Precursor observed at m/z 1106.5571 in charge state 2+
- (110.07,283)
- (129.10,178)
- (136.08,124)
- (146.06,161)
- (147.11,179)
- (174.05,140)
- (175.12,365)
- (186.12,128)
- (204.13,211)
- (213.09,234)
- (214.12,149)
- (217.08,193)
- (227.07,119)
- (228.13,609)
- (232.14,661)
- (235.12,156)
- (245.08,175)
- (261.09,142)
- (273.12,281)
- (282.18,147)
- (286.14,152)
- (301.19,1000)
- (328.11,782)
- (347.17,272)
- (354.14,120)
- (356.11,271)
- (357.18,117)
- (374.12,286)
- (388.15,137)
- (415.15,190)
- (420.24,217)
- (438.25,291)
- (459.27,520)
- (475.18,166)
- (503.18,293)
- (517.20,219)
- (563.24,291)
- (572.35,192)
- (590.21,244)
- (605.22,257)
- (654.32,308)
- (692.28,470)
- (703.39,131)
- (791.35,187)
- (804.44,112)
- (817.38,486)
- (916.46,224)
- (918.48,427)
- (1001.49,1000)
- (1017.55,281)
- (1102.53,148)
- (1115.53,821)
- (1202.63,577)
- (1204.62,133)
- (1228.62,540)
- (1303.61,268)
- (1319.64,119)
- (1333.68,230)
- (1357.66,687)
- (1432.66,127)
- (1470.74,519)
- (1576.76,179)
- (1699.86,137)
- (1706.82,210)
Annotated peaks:
- y1, 175.12
- y2, 232.14
- y3, 347.17
- y5, 563.24
- y6, 692.28
- y7, 791.35
- y9, 1001.49
- y10, 1115.53
- y11, 1228.62
- y12, 1357.66
- y13, 1470.74
- y15, 1699.86
- b2, 228.13
- int EIN, 357.18
Candidate: LNVDATQLEINPLVETDDGR
Estimated probability: 99%
Alternative assignments: -
Modified residues: none
Elemental formula: C93H154N26O36
Calculated monoisotopic mass: 2211.1019 Da
Precursor error: -1.0 ppm
Termini: one end was not made by the enzyme
Stretches of unproven order: L1-N2, V3-A5, T6-Q7, P12-L13, T16-D17

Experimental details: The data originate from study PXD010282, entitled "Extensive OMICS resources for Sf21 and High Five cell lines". The study's record names Spodoptera frugiperda and Trichoplusia ni. Experimental condition: strain: Sf21; material: cells; extract: tryptic peptides, high pH reversed-phase prefractionated; method: MaxQuant Andromeda peak list, HCD FTMS. Digestion enzyme: trypsin. Where isotope peaks gave a fragment's charge, it was converted to its singly charged m/z.